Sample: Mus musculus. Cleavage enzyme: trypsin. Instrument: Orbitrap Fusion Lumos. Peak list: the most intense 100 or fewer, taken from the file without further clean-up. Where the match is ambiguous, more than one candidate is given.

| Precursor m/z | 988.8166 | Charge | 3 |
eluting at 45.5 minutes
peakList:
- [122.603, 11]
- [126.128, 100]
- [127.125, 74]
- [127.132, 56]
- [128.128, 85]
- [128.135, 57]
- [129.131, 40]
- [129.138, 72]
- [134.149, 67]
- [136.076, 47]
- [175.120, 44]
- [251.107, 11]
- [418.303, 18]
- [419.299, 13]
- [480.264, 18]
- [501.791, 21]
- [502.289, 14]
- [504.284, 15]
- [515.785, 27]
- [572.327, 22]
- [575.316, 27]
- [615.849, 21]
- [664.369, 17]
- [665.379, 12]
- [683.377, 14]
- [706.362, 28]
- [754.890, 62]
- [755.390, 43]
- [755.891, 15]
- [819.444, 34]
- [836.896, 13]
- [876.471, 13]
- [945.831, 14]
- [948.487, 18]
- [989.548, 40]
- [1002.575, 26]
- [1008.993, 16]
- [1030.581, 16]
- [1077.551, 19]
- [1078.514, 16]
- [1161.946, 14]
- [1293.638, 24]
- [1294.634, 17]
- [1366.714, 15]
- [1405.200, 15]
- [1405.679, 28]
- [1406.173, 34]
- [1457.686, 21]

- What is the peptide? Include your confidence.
  - [+304.2071]-RPEGQSAISYDYSEEELMASIER (prob. 99%)

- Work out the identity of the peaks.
  reporter at 126.13 | reporter at 127.13 | reporter at 127.13 | reporter at 128.13 | reporter at 128.14 | reporter at 129.13 | reporter at 129.14 | reporter at 134.15 | immonium Y at 136.08 | y1 at 175.12 | b6^2 at 480.26 | y4 at 504.28 | b7^2 at 515.79 | b8^2 at 572.33 | y5 at 575.32 | b9^2 at 615.85 | y6 at 706.36 | b11^2 at 754.89 | b11^2 iso1 at 755.39 | b11^2 iso2 at 755.89 | y7 at 819.44 | y8 at 948.49 | a7 at 1002.58 | b15^2 at 1008.99 | b7 at 1030.58 | y9 at 1077.55

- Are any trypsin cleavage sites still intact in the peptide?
  The peptide contains none.